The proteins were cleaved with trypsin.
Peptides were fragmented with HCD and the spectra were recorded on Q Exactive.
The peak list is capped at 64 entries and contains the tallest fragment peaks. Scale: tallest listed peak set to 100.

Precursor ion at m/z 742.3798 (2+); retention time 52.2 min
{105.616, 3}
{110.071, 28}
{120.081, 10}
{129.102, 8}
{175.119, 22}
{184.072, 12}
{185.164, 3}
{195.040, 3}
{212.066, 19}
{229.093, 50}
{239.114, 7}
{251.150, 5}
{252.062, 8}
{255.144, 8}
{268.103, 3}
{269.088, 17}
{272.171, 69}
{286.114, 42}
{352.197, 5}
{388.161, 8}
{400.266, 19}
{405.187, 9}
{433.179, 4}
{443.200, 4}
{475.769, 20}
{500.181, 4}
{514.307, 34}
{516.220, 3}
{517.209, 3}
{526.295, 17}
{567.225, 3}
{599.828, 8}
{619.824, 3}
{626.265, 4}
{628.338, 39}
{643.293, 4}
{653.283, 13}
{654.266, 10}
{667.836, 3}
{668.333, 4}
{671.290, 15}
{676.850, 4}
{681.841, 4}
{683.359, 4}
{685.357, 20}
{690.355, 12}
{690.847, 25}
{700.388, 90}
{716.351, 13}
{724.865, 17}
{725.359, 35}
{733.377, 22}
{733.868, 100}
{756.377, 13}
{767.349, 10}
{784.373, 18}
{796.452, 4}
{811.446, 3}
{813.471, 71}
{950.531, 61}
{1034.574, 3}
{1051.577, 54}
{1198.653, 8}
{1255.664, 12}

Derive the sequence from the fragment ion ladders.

Precursor m/z 742.3798, charge 2+, neutral mass 1482.745 Da.

The y series is read from the C-terminus and starts from water plus a proton (19.018):
y1 175.119: +156.101 = R
y2 272.171: +97.052 = P
y3 400.266: +128.095 = K
y4 514.307: +114.041 = N
y5 700.388: +186.081 = W
y6 813.471: +113.083 = L/I
y7 950.531: +137.060 = H
y8 1051.577: +101.046 = T
y9 1198.653: +147.076 = F
y10 1255.664: +57.011 = G
Spacing between the final y ion and MH+: 228.09 = a gap consistent with M + P, or N + N

b ladder, read from the N-terminal end, beginning with a proton (1.007):
b2 229.093: +228.086 = a gap consistent with M + P, or N + N
b3 286.114: +57.021 = G
b4 433.179: +147.065 = F
b6 671.290: +238.111 = a gap consistent with H + T
b7 784.373: +113.083 = L/I

These singly charged ions give only part of the sequence: <gap 228.086>GFTHLWNKPR. L is written for L/I.

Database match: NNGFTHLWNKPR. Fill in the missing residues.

The gap of 228.086 is NN, calculated 228.086.
Whole peptide: calculated 1482.748 Da, measured 1482.745.

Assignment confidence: near certain, 99%
Assigned peaks:
  110.071 Imm-H
  120.081 Imm-F
  175.119 y1+
  212.066 b2-NH3+
  229.093 b2+
  239.114 internal-TH
  251.150 internal-HL
  255.144 y2-NH3+
  268.103 b3-H2O+
  269.088 b3-NH3+
  272.171 y2+
  286.114 b3+
  352.197 internal-THL
  400.266 y3+
  405.187 a4+
  433.179 b4+
  443.200 internal-GFTH
  475.769 y7++
  514.307 y4+
  516.220 b5-H2O+
  517.209 b5-NH3+
  526.295 y8++
  599.828 y9++
  619.824 y10-NH3++
  628.338 y10++
  643.293 a6+
  653.283 b6-H2O+
  654.266 b6-NH3+
  671.290 b6+
  676.850 y11-NH3++
  683.359 y5-NH3+
  685.357 y11++
  700.388 y5+
  733.377 p-H2O++
  733.868 p-NH3++
  756.377 a7+
  767.349 b7-NH3+
  784.373 b7+
  796.452 y6-NH3+
  813.471 y6+
  950.531 y7+
  1051.577 y8+
  1198.653 y9+
  1255.664 y10+